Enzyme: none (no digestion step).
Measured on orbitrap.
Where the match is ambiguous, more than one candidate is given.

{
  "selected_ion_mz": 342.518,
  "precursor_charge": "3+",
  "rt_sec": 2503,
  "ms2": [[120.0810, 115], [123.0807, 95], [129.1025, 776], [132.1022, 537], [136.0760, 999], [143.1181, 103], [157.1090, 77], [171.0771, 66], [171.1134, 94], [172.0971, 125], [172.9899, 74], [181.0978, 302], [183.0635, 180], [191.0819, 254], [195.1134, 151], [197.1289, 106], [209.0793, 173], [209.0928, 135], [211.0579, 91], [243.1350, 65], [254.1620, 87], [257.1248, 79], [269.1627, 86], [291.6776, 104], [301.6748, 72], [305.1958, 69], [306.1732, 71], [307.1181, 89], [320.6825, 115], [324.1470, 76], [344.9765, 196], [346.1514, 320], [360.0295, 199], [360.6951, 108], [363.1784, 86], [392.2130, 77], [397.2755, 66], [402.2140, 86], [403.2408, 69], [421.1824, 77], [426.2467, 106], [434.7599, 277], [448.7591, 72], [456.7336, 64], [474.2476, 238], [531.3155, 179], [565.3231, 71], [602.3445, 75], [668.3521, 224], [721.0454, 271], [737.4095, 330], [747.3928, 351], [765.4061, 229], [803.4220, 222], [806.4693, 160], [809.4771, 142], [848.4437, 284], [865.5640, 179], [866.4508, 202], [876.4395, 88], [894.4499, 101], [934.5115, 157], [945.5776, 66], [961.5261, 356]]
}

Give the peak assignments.
  132.1022 y(1)
  209.0928 b(2)
  346.1514 b(3)
  474.2476 b(4)
  602.3445 b(5)
  301.6748 b(5)^2+
  765.4061 b(6)
  894.4499 b(7)
  243.1350 y(2)-H2O
  448.7591 y(7)-H2O^2+
  191.0819 b(2)-H2O
  747.3928 b(6)-H2O
  876.4395 b(7)-H2O
  181.0978 a(2)
  737.4095 a(6)
  866.4508 a(7)
  136.0760 imm Y

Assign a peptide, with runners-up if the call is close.
[Gln->pyro-Glu]-QPHKKYEL (0.99)

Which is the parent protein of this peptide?
Tyrosine-protein kinase ABL2 (ABL2, P42684), residues 678 to 685.

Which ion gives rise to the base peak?
Peak m/z 136.0760 -> imm Y: the immonium ion of tyrosine.